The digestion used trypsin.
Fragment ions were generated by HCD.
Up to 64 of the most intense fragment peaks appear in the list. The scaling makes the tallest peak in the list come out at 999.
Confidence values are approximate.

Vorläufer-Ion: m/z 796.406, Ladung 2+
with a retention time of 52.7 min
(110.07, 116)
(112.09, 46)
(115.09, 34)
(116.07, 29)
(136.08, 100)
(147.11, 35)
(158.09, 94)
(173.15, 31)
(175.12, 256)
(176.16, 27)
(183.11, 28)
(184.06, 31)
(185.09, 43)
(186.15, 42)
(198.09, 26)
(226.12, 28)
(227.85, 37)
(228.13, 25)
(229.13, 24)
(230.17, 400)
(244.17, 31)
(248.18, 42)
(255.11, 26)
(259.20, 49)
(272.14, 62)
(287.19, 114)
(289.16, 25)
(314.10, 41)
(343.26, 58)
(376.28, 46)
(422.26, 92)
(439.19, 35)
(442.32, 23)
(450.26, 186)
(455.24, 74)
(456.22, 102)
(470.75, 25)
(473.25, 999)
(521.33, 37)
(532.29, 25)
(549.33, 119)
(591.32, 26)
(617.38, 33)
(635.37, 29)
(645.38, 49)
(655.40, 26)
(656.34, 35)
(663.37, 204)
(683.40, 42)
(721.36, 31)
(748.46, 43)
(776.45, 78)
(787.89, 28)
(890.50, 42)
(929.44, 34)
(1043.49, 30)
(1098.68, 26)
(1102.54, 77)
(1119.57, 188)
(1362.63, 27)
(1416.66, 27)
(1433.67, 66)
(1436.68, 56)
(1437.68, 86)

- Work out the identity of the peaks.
  112.09 imm R-NH3
136.08 imm Y
158.09 y1-NH3
175.12 y1
185.09 PS internal
228.13 NL internal
230.17 cleaved tag
259.20 a1
272.14 y2-NH3
287.19 b1
289.16 y2
422.26 a2
450.26 b2
455.24 y4-H2O
456.22 y4-NH3
473.25 y4
521.33 a3
549.33 b3
635.37 a4
663.37 b4
748.46 a5
776.45 b5
787.89 precursor-NH3++
890.50 b6
929.44 y8
1043.49 y9
1102.54 b8-NH3
1119.57 b8

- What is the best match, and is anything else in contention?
  [TMT6plex]-GYVNLNNDPSNR (confident, 99%)